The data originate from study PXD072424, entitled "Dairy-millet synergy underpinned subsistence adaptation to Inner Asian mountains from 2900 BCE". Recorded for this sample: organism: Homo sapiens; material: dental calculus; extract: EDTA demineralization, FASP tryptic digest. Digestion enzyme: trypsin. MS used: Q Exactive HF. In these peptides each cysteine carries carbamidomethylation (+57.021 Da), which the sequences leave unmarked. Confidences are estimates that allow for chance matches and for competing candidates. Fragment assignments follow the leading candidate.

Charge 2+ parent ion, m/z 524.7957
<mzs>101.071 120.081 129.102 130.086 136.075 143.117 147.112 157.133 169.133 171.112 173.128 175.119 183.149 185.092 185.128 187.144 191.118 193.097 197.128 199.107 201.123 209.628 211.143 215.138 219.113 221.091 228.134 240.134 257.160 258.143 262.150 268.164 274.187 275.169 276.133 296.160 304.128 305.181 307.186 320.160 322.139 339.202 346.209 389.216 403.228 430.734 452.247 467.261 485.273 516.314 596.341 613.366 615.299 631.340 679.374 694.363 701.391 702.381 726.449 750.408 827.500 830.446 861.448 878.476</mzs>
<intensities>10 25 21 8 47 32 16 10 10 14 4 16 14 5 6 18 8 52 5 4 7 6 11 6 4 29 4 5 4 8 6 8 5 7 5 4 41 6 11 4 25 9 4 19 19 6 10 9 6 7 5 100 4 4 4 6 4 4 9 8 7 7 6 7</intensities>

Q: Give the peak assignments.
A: 101.071 [imm. Q]; 120.081 [imm. F]; 129.102 [y1-H2O]; 130.086 [y1-NH3]; 143.117 [a2]; 147.112 [y1]; 171.112 [b2]; 305.181 [y3]; 430.734 [y8-H2O^2]; 452.247 [y4]; 679.374 [y6]; 750.408 [y7]; 861.448 [y8-NH3]; 878.476 [y8]

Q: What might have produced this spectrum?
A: AVQANIFGTK
Match confidence: high, 99%
Competing matches: none in contention

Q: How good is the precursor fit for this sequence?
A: That is an error of +5.3 ppm, since the calculated m/z is 524.7929.